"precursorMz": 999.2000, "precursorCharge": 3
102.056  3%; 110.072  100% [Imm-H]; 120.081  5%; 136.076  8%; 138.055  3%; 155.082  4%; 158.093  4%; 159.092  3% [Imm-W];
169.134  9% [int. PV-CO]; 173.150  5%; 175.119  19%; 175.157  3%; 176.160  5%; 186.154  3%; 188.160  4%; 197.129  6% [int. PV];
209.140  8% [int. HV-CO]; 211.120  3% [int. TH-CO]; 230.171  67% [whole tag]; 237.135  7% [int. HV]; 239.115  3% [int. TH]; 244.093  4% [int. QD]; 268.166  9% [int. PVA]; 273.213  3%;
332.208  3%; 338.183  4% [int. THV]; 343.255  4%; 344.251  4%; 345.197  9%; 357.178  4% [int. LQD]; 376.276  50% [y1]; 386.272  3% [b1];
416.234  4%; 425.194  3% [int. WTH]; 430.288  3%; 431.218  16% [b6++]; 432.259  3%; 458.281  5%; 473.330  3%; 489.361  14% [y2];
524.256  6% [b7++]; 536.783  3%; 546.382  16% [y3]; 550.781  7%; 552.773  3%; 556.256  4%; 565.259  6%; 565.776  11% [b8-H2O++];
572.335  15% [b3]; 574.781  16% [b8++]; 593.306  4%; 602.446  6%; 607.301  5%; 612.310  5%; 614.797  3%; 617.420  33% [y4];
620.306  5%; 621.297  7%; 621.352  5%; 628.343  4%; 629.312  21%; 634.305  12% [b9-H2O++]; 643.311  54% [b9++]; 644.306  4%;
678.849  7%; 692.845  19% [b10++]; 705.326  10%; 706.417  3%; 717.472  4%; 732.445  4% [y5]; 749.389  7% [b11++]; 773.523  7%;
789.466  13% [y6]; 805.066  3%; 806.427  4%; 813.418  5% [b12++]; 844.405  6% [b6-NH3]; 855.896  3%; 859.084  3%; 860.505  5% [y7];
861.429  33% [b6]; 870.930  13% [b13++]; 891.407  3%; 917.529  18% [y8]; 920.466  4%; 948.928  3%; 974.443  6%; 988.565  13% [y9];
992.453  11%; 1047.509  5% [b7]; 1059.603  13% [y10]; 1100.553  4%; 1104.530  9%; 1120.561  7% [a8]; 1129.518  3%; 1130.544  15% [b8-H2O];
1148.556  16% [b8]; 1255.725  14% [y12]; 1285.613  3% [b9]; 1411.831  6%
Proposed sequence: (tmt)-RADSSDWTHVLQDPVAAGAGDAGLK(tmt) [0.99]
Mods: a TMT 6/10/11-plex tag on the N-terminus and a TMT 6/10/11-plex tag on K25; Precursor mass error: +7.2 ppm; Intensity explained: 70%; Bond coverage: 20 of 24; From protein: Junctional sarcoplasmic reticulum protein 1 (Jsrp1, Q3MI48); Position in protein: 44-68; Species: Mus musculus

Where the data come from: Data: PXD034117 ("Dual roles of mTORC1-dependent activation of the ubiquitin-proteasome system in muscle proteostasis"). Species: Mus musculus. The sample: material: skeletal muscle. Enzyme used for proteolysis: trypsin. The instrument in this experiment was Q Exactive HF.